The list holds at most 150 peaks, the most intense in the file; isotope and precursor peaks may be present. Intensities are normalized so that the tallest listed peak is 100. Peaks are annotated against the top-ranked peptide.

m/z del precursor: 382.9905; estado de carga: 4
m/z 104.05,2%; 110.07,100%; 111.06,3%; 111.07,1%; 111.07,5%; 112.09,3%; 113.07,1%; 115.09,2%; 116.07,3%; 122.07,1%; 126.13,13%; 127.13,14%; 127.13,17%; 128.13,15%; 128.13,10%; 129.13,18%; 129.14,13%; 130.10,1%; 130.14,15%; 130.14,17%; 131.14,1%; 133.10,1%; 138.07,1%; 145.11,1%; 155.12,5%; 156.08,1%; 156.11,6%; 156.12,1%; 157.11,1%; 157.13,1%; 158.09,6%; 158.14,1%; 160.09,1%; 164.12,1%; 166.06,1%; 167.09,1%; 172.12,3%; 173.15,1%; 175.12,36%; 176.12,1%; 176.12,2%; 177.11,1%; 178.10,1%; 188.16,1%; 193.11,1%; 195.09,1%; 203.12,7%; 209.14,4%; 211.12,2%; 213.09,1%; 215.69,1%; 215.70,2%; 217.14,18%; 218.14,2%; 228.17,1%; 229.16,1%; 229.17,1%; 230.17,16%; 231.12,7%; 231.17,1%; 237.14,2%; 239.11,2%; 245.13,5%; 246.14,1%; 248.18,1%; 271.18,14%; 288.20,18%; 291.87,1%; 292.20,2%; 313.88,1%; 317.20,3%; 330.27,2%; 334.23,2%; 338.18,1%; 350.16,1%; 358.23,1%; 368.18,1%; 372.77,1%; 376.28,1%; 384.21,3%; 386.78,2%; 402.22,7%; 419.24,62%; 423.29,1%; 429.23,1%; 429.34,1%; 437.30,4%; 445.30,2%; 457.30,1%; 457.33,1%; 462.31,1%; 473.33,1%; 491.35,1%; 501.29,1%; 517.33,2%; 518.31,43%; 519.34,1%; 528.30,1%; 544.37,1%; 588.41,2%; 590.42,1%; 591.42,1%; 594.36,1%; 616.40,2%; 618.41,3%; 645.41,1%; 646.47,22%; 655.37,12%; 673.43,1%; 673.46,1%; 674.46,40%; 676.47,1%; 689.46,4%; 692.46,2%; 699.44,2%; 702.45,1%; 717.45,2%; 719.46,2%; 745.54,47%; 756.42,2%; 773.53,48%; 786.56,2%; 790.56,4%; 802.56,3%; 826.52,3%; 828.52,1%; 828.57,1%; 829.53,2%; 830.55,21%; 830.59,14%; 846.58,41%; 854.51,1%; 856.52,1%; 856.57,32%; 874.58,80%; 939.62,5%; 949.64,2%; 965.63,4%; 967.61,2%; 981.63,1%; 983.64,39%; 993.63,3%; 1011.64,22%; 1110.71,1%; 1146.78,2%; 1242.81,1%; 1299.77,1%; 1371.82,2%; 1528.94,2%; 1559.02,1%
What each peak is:
110.07: immonium H
874.58: b4+
419.24: y3+
773.53: b3+
745.54: a3+
518.31: y4+
846.58: a4+
674.46: b2+
983.64: a5+
175.12: y1+
856.57: b4-H2O+
1011.64: b5+
646.47: a2+
217.14: internal MI-CO
288.20: y2+
129.13: reporter ion
127.13: reporter ion
130.14: reporter ion
230.17: intact tag
130.14: reporter ion
128.13: reporter ion
127.13: reporter ion
271.18: y2-NH3+
129.14: reporter ion
126.13: reporter ion
655.37: y5+
128.13: reporter ion
402.22: y3-NH3+
231.12: internal VM
203.12: internal VM-CO
158.09: y1-NH3+
245.13: internal MI
111.07: immonium H iso1
209.14: internal HV-CO
993.63: b5-H2O+
317.20: b1+
112.09: immonium R-NH3
237.14: internal HV
176.12: y1+ iso1
756.42: y6+
104.05: immonium M
211.12: internal TH-CO
1528.94: prec+
218.14: internal MI-CO iso1
239.11: internal TH
231.17: intact tag iso1
501.29: y4-NH3+
157.11: y1-H2O+
338.18: internal VTH
1110.71: b6+
368.18: internal HVM
429.34: internal K(+229.16)V-CO
131.14: reporter ion
246.14: internal MI iso1
457.33: internal K(+229.16)V
Candidates, best first: {"(+229.16)-SK(+229.16)VTHVMIR": 0.99}
Modifications: a TMT 6/10/11-plex tag on the N-terminus and a TMT 6/10/11-plex tag on K2 | Precursor error: +0.3 ppm | Explained intensity: 84% | Bonds covered: 8 of 8 | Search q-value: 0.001 | Neutral mass: 1527.933 Da

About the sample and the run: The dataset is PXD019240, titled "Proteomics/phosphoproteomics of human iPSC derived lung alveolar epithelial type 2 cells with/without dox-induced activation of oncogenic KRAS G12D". organism=Homo sapiens. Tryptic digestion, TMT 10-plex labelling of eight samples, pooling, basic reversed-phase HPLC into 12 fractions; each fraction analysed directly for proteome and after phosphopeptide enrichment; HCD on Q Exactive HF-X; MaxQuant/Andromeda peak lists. The sample: strain: iPSC line with NKX2-1 GFP and SFTPC tdTomato reporters; material: iPSC-derived alveolar epithelial type 2 cells; genotype: doxycycline-inducible KRAS G12D in AAVS1; extract: whole proteome; tmt mix: doxycycline vs vehicle. Digestion: trypsin. Instrument for these spectra: Q Exactive HF-X. Fragments with a clear isotope pattern were recalculated as singly charged ions.